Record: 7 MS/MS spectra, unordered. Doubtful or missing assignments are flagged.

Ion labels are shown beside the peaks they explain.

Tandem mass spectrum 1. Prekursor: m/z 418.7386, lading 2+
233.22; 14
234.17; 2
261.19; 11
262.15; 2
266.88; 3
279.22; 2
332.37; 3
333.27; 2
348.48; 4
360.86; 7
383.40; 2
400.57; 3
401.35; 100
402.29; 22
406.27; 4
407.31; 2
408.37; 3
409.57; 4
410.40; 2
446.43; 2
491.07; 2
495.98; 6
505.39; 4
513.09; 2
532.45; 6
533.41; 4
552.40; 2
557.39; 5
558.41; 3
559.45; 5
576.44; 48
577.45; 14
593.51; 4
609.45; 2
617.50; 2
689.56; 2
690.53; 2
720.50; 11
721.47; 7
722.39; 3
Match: no peptide assigned

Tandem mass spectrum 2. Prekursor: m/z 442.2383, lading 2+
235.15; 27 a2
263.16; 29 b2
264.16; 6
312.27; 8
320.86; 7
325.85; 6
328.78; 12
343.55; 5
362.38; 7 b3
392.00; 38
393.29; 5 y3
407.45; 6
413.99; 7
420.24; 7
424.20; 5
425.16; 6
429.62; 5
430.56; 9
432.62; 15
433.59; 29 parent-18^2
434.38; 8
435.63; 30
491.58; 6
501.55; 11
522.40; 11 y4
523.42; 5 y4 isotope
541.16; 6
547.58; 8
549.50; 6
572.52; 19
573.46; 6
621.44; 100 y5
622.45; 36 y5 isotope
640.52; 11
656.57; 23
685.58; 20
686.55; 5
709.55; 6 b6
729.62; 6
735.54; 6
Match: YVVEFAR
Match confidence: tentative
Other contenders: n/a

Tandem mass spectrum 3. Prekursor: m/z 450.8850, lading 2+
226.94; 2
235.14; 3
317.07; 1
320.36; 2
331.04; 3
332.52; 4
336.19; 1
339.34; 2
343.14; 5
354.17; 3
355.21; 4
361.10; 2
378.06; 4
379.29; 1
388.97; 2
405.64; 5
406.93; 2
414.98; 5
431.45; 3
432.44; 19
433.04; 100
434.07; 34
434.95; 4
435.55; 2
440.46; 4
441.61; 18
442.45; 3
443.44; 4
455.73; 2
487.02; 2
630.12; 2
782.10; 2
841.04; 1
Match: not identified

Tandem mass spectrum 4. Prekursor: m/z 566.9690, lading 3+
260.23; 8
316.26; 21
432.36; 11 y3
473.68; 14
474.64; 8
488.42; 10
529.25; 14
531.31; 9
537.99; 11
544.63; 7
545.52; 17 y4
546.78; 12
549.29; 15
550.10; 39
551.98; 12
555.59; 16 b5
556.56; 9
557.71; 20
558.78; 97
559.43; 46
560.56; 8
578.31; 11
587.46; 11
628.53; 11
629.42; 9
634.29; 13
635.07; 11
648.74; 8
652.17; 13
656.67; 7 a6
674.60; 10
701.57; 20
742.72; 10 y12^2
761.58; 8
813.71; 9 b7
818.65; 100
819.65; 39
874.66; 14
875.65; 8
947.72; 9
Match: SKLEPEELDILEQR
Match confidence: tentative
Other contenders: n/a

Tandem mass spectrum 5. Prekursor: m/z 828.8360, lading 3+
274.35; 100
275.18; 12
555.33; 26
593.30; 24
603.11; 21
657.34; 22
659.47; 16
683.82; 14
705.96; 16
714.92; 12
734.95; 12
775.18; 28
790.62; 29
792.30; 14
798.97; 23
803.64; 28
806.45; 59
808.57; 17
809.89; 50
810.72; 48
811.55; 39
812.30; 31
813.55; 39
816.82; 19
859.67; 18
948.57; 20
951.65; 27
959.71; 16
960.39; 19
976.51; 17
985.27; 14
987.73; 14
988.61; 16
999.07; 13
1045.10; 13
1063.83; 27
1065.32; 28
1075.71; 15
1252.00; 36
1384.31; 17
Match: no confident match

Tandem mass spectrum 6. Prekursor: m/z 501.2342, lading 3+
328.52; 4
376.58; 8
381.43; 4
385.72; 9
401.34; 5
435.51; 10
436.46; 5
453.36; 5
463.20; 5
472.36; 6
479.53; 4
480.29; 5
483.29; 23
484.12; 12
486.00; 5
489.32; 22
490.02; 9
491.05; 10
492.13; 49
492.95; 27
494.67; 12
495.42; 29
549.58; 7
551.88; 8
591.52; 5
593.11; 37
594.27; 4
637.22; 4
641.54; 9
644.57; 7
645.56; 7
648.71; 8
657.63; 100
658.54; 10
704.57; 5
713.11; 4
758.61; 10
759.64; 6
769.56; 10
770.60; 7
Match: unidentified

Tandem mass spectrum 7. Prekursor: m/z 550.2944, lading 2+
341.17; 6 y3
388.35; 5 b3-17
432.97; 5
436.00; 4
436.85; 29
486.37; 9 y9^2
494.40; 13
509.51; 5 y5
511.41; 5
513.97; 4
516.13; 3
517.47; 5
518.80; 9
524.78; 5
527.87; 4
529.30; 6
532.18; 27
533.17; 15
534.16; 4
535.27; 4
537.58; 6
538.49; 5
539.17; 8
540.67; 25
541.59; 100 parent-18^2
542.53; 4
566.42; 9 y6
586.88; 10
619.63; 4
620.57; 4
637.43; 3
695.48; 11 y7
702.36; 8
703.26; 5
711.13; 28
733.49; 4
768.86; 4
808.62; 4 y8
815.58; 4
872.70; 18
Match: QYLEGPAPPK
Match confidence: fairly confident
Other contenders: n/a
Theoretical neutral mass: 1098.5710 Da; Mass error: +3.0 ppm; Intensity explained: 34%

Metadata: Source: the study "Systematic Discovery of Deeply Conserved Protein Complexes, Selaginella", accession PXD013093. Species: Selaginella moellendorffii. Peptides were produced with trypsin as the protease. The instrument in this experiment was Orbitrap Fusion Lumos. Expect fragment mass errors of up to 0.5 m/z.